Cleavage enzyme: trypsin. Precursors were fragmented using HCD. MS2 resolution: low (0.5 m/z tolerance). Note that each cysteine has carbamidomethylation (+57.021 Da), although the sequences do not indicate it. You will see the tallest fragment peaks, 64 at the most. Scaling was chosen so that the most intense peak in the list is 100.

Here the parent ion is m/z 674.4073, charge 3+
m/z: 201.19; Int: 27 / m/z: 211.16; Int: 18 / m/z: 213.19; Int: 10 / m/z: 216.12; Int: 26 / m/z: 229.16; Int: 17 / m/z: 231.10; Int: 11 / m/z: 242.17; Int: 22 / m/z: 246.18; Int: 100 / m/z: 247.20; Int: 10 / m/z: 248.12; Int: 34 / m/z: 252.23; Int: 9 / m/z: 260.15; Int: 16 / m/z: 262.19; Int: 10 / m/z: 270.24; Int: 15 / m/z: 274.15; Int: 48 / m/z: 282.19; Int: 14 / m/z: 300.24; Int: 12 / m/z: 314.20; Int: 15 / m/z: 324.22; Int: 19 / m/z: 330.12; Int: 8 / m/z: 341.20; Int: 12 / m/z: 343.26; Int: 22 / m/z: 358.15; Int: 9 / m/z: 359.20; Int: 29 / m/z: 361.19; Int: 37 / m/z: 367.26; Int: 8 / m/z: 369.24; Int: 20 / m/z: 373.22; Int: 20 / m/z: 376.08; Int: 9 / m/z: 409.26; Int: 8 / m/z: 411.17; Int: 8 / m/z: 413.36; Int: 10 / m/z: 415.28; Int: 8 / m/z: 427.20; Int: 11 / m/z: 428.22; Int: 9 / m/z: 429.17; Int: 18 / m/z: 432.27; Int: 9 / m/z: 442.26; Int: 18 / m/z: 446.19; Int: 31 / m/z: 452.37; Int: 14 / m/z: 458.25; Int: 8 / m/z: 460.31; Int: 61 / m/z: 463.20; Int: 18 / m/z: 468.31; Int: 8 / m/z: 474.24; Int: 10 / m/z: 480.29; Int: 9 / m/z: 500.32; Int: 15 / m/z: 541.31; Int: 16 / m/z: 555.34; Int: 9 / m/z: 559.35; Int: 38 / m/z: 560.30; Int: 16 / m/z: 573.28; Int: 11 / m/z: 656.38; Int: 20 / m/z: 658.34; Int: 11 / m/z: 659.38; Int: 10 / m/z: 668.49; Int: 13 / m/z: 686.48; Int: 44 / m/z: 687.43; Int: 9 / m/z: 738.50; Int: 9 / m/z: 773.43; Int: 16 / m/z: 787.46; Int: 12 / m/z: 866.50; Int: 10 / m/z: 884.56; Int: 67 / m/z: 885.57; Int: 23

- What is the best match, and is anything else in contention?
  CLVSILKPLLPTPDLTLK
Confidence: 0.99

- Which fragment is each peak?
  260.15 = y2 +LK | 361.19 = y3 +T | 686.48 = y6 +PDL | 787.46 = y7 +T | 884.56 = y8 +P | 446.19 = y12³⁺ | 274.15 = b2 +CL | 373.22 = b3 +V | 460.31 = b4 +S | 573.28 = b5 +I | 343.26 = y3-H2O | 866.50 = y8-H2O | 442.26 = b4-H2O | 555.34 = b5-H2O | 246.18 = a2 | 432.27 = a4 | 687.43 = y6 M+1 | 885.57 = y8 M+1

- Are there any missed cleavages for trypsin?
  None.